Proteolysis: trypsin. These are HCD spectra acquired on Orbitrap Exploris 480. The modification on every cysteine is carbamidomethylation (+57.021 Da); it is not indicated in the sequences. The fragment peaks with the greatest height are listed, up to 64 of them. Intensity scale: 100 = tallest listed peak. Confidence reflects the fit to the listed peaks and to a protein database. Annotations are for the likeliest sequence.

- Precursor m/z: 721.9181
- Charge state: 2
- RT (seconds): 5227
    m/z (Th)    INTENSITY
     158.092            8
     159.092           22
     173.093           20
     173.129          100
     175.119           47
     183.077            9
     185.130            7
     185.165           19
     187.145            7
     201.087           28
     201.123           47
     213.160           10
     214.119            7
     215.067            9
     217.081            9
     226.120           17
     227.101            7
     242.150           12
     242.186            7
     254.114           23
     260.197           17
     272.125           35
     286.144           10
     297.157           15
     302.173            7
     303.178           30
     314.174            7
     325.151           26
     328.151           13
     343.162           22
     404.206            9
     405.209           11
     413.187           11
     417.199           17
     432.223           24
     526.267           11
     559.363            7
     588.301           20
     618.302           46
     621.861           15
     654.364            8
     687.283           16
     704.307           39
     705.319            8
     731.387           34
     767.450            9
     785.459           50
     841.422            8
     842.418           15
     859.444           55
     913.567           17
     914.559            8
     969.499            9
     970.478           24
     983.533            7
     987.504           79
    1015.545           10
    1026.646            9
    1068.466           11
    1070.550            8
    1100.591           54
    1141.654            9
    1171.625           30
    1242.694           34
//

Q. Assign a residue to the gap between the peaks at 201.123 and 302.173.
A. It works out to 101.050, which fits threonine (T) (residue mass 101.048).

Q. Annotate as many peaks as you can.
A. 260.197 y2; 559.363 y4; 785.459 y6; 913.567 y7; 1026.646 y8; 1141.654 y9; 1242.694 y10; 621.861 y10++; 201.123 b2; 302.173 b3; 417.199 b4; 1070.550 b9; 242.186 y2-H2O; 767.450 y6-H2O; 173.129 a2; 526.267 int PEWL; 159.092 W immonium

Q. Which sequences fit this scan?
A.
1) TVTDIKPEWLLK | 0.99

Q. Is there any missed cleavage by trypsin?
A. No site was missed.

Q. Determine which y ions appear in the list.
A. y2, y4, y6, y7, y8, y9 and y10.